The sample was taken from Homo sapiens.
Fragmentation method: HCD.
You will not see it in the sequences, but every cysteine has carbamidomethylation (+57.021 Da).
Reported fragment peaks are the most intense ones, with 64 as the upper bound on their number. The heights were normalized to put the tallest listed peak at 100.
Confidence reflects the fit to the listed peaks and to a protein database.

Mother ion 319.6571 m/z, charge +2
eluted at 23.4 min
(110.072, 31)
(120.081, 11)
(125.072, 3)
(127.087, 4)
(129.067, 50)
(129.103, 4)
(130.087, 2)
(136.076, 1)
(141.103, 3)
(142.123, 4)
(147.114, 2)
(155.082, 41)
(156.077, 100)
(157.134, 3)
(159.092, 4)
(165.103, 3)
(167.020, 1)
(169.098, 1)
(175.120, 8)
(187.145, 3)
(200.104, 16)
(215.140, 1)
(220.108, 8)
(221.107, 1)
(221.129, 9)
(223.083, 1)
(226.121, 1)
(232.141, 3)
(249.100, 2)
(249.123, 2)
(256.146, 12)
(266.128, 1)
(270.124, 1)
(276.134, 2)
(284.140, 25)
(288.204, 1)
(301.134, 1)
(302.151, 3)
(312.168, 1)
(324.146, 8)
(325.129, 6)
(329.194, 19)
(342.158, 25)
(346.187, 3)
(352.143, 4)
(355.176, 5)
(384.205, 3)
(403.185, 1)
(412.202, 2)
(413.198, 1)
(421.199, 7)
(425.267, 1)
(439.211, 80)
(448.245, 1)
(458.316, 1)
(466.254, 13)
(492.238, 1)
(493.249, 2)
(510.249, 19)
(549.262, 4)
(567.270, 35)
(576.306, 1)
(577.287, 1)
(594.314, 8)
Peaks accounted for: 156.077 y_1 +H; 342.158 y_2 +W; 439.211 y_3 +P; 510.249 y_4 +A; 567.270 y_5 +G; 284.140 y_5++; 129.067 b_2 +AG; 200.104 b_3 +A; 324.146 y_2-H2O; 421.199 y_3-H2O; 492.238 y_4-H2O; 141.103 internal AP-CO; 169.098 internal AP; 226.121 internal GAP; 355.176 internal APW; 412.202 internal GAPW; 110.072 immonium H; 159.092 immonium W
First choice: AGAPWH
Probability: 98%
Molecular formula: C30H39N9O7
Theoretical neutral mass: 637.2972 Da
Precursor mass error: +3.8 ppm
Explained intensity: 66%
Bonds covered: 5 of 5
Source protein: Mediator of RNA polymerase II transcription subunit 18 (MED18, Q9BUE0)
Location: 79-84
Protein's organism: Homo sapiens
Observed mass: 637.300 Da
Order not shown by the fragments: none